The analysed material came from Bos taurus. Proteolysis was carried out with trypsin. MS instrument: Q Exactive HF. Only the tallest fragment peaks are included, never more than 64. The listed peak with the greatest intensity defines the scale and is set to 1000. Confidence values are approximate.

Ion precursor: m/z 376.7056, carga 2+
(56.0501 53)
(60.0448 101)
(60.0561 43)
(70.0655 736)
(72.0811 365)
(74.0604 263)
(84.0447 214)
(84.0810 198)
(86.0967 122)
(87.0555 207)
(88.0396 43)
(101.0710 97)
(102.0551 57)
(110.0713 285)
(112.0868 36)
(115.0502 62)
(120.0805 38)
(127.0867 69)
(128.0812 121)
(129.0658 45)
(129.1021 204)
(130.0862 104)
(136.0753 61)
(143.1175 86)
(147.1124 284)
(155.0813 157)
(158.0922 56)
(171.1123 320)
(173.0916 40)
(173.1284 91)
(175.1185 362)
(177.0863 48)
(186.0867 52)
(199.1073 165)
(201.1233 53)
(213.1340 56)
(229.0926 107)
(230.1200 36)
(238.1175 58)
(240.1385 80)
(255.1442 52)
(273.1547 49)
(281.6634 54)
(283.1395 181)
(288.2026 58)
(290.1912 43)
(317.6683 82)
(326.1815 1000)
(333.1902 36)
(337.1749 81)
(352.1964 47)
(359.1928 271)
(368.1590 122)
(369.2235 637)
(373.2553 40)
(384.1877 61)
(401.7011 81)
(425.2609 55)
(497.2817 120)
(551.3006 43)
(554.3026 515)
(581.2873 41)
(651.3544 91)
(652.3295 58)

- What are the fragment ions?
  70.0655 → imm(P)
74.0604 → a1
84.0447 → imm(Q-17)
101.0710 → imm(Q)
112.0868 → imm(R-17)
127.0867 → int PG-28
155.0813 → int PG
158.0922 → y1-17
171.1123 → a2
175.1185 → y1
186.0867 → int GQ
199.1073 → b2
238.1175 → b3-18
255.1442 → y2-17
283.1395 → int PGQ
317.6683 → y6-17^2
326.1815 → y6^2
352.1964 → y3-17
369.2235 → y3
384.1877 → b4
497.2817 → y4
554.3026 → y5
651.3544 → y6

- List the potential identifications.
  TPGQPPR, 99%

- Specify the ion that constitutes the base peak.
  Peak at m/z 326.1815, assigned y6^2: the last 6 residues (PGQPPR), charge 2+.

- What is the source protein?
  Tubulin-folding cofactor B (TBCB, Q5E951), residues 169 to 175.